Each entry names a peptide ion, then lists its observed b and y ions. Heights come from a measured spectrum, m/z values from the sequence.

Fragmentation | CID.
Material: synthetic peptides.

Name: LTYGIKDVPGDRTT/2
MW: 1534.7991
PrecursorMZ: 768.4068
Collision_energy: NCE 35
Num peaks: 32
221.113 5 y2
373.196 10 y7²⁺
377.214 142 y3
378.202 30 b3
396.219 10 b7²⁺
435.224 102 b4
492.241 12 y4
494.757 64 y9²⁺
548.308 110 b5
549.263 63 y5
551.299 42 y10²⁺
579.809 54 y11²⁺
580.303 41 b11²⁺
646.315 999 y6
658.354 162 b12²⁺
661.341 298 y12²⁺
676.403 106 b6
708.878 270 b13²⁺
711.865 196 y13²⁺
745.384 714 y7
791.430 285 b7
860.411 530 y8
890.498 421 b8
987.551 15 b9
988.506 517 y9
1044.572 15 b10
1101.590 50 y10
1158.611 98 y11
1159.599 212 b11
1315.700 1 b12
1321.675 36 y12
1422.722 1 y13

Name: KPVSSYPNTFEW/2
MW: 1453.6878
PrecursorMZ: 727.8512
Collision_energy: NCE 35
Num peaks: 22
325.223 61 b3
331.679 1 b6²⁺
334.140 108 y2
380.205 1 b7²⁺
412.255 43 b4
437.227 3 b8²⁺
481.208 89 y3
487.751 16 b9²⁺
582.256 43 y4
662.351 999 b6
696.299 71 y5
759.404 48 b7
793.352 844 y6
873.446 175 b8
956.415 121 y7
974.494 394 b9
1043.447 25 y8
1121.563 935 b10
1130.479 72 y9
1229.547 21 y10
1250.605 898 b11
1326.600 4 y11

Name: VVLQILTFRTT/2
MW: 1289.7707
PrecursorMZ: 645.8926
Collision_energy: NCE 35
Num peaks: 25
199.144 45 b2
221.113 119 y2
312.228 59 b3
313.169 7 y5²⁺
377.214 351 y3
426.253 9 y7²⁺
440.287 117 b4
490.282 20 y8²⁺
524.283 421 y4
535.840 882 b9²⁺
546.824 266 y9²⁺
553.371 368 b5
586.364 999 b10²⁺
596.358 11 y10²⁺
625.330 618 y5
666.455 315 b6
738.414 634 y6
767.503 175 b7
851.499 299 y7
914.571 174 b8
979.557 151 y8
1070.672 610 b9
1092.641 153 y9
1171.720 61 b10
1191.710 3 y10

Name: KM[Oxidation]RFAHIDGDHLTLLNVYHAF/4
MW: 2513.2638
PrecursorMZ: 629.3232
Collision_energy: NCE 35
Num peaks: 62
187.595 1 y3²⁺
217.453 3 b5³⁺
237.123 24 y2
263.139 7 b6³⁺
269.126 3 y4²⁺
276.138 4 b2
290.157 4 b4²⁺
325.676 9 b5²⁺
339.176 11 b8³⁺
358.183 8 b9³⁺
374.182 61 y3
396.526 15 b10³⁺
432.224 13 y7²⁺
432.239 13 b3
450.747 45 b7²⁺
479.907 5 b12³⁺
481.586 16 y12³⁺
508.261 951 b8²⁺
537.246 246 y4
539.290 62 y9²⁺
551.284 233 b14³⁺
576.630 39 y15³⁺
579.307 89 b4
588.979 999 b15³⁺
594.285 135 b10²⁺
595.832 67 y10²⁺
626.993 1 b16³⁺
636.314 52 y5
645.995 25 y17³⁺
650.344 45 b5
660.016 74 b17³⁺
662.814 500 b11²⁺
714.370 85 b18³⁺
719.356 180 b12²⁺
747.052 103 y19³⁺
750.357 449 y6
750.386 449 y13²⁺
760.057 124 b19³⁺
769.880 54 b13²⁺
783.736 84 b20³⁺
796.064 74 y20³⁺
807.899 34 y14²⁺
826.422 132 b14²⁺
863.441 255 y7
864.441 150 y15²⁺
882.964 50 b15²⁺
900.487 12 b7
939.986 109 b16²⁺
968.489 2 y17²⁺
976.525 123 y8
989.520 98 b17²⁺
1015.514 9 b8
1071.052 31 b18²⁺
1072.536 12 b9
1077.573 143 y9
1120.074 4 y19²⁺
1139.581 1 b19²⁺
1187.563 5 b10
1190.657 8 y10
1193.592 1 y20²⁺
1324.621 1 b11
1499.764 1 y13

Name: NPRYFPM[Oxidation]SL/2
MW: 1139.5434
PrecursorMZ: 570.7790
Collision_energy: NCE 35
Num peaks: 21
212.103 2 b2
219.134 78 y2
266.137 1 b4²⁺
339.672 4 b5²⁺
366.169 22 y3
368.204 35 b3
388.198 21 b6²⁺
461.716 190 b7²⁺
463.222 862 y4
465.231 6 y7²⁺
505.232 400 b8²⁺
513.758 80 y8²⁺
531.267 120 b4
610.291 100 y5
678.336 999 b5
773.354 31 y6
775.389 28 b6
922.424 190 b7
929.455 12 y7
1009.456 15 b8
1026.508 2 y8

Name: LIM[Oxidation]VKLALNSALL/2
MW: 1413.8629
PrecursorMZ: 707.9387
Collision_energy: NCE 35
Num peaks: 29
227.175 16 b2
245.186 83 y2
316.223 9 y3
374.211 51 b3
393.251 1 b7²⁺
403.255 31 y4
473.279 61 b4
506.815 15 b9²⁺
517.298 123 y5
550.331 64 b10²⁺
585.849 466 b11²⁺
594.855 24 y11²⁺
601.374 59 b5
630.382 190 y6
642.391 999 b12²⁺
651.397 14 y12²⁺
701.419 1 y7
714.458 46 b6
785.495 289 b7
814.503 40 y8
898.579 376 b8
942.598 32 y9
1012.622 97 b9
1041.667 38 y10
1099.654 34 b10
1170.692 352 b11
1188.702 35 y11
1283.776 20 b12
1301.786 1 y12

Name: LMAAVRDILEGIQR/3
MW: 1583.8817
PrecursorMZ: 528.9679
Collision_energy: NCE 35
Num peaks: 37
152.092 2 y2²⁺
175.119 69 y1
208.634 11 y3²⁺
237.145 8 y4²⁺
245.132 815 b2
301.666 89 y5²⁺
303.178 171 y2
316.169 220 b3
321.691 29 b6²⁺
358.208 218 y6²⁺
379.205 51 b7²⁺
387.206 134 b4
416.262 185 y3
435.747 411 b8²⁺
472.264 38 y8²⁺
473.283 999 y4
486.274 181 b5
492.289 437 b9²⁺
550.315 198 y9²⁺
585.321 120 b11²⁺
599.849 492 y10²⁺
602.326 990 y5
635.367 650 y11²⁺
641.863 89 b12²⁺
642.376 101 b6
705.892 92 b13²⁺
715.410 486 y6
736.406 952 y13²⁺
757.403 88 b7
828.494 50 y7
870.487 309 b8
943.521 27 y8
983.571 122 b9
1099.622 1 y9
1112.613 11 b10
1169.635 23 b11
1282.719 1 b12

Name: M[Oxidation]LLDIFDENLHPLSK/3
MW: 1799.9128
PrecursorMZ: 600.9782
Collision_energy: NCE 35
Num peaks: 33
174.118 1 y3²⁺
234.145 52 y2
261.127 173 b2
291.174 12 y5²⁺
347.229 25 y3
347.716 25 y6²⁺
374.211 249 b3
404.737 40 y7²⁺
444.282 354 y4
489.238 117 b4
526.772 59 y9²⁺
581.341 181 y5
602.322 5 b5
656.848 167 y11²⁺
679.326 55 b11²⁺
694.425 47 y6
714.362 636 y12²⁺
749.390 22 b6
770.904 999 y13²⁺
784.395 21 b13²⁺
808.468 54 y7
827.446 169 y14²⁺
827.911 169 b14²⁺
864.417 34 b7
937.510 34 y8
993.460 11 b8
1052.537 33 y9
1107.503 20 b9
1199.605 15 y10
1220.587 9 b10
1312.690 1 y11
1357.646 1 b11
1427.717 1 y12

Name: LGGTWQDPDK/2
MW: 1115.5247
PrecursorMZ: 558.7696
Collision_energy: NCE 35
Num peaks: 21
171.113 60 b2
228.134 61 b3
262.140 56 y2
301.643 42 y5²⁺
329.182 121 b4
359.193 999 y3
394.682 98 y6²⁺
445.206 62 y7²⁺
473.717 145 y8²⁺
474.219 627 y4
502.228 106 y9²⁺
515.261 150 b5
602.278 465 y5
643.320 171 b6
758.347 797 b7
788.357 891 y6
855.400 11 b8
889.405 148 y7
946.427 459 y8
970.427 156 b9
1003.448 440 y9

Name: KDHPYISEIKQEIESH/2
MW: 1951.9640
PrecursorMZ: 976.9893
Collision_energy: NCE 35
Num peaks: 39
372.151 38 y3
381.188 89 b3
478.241 10 b4
485.235 47 y4
492.261 1 y8²⁺
542.277 4 b9²⁺
600.299 7 y10²⁺
606.325 8 b10²⁺
614.278 52 y5
641.304 25 b5
670.354 11 b11²⁺
734.875 35 b12²⁺
738.372 23 y12²⁺
742.337 52 y6
754.388 154 b6
786.899 217 y13²⁺
791.417 44 b13²⁺
841.420 40 b7
855.428 999 y14²⁺
855.938 999 b14²⁺
870.432 146 y7
899.455 374 b15²⁺
912.942 265 y15²⁺
970.463 12 b8
983.516 38 y8
1083.547 190 b9
1112.558 50 y9
1199.590 233 y10
1211.642 101 b10
1312.674 90 y11
1339.700 57 b11
1468.743 73 b12
1475.738 107 y12
1572.790 341 y13
1581.827 112 b13
1709.849 9 y14
1710.870 109 b14
1797.902 50 b15
1824.876 4 y15

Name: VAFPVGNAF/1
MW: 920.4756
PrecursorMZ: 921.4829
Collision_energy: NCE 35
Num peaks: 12
318.181 1 b3
351.166 31 y3
408.188 10 y4
415.234 29 b4
507.256 2 y5
514.302 101 b5
571.324 59 b6
604.309 999 y6
685.367 155 b7
751.377 668 y7
756.404 533 b8
822.414 6 y8

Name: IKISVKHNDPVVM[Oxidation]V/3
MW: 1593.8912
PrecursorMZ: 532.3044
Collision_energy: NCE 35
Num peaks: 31
242.186 19 b2
265.122 98 y2
271.189 1 b5²⁺
335.237 2 b6²⁺
355.270 4 b3
364.190 45 y3
403.766 3 b7²⁺
442.302 2 b4
460.787 21 b8²⁺
463.258 4 y4
518.301 133 b9²⁺
541.371 7 b5
560.311 49 y5
566.827 1 b10²⁺
577.305 1 y10²⁺
616.362 131 b11²⁺
620.821 11 y11²⁺
665.896 453 b12²⁺
669.466 7 b6
675.338 5 y6
677.363 128 y12²⁺
739.413 999 b13²⁺
741.411 20 y13²⁺
789.381 2 y7
806.525 1 b7
920.568 1 b8
926.440 1 y8
1035.595 5 b9
1054.535 1 y9
1231.716 1 b11
1330.784 1 b12

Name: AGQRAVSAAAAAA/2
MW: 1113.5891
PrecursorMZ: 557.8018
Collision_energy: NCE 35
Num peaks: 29
161.092 5 y2
232.129 18 y3
257.124 5 b3
292.169 1 b6²⁺
303.166 23 y4
335.685 1 b7²⁺
371.204 2 b8²⁺
374.203 19 y5
406.722 24 b9²⁺
413.226 12 b4
445.241 9 y6
477.759 897 b11²⁺
484.263 16 b5
493.773 3 y11²⁺
513.278 999 b12²⁺
522.283 8 y12²⁺
532.273 32 y7
583.331 65 b6
631.341 3 y8
670.363 18 b7
702.378 2 y9
741.400 45 b8
812.437 80 b9
858.479 1 y10
883.474 94 b10
954.512 59 b11
986.538 1 y11
1025.549 1 b12
1043.559 1 y12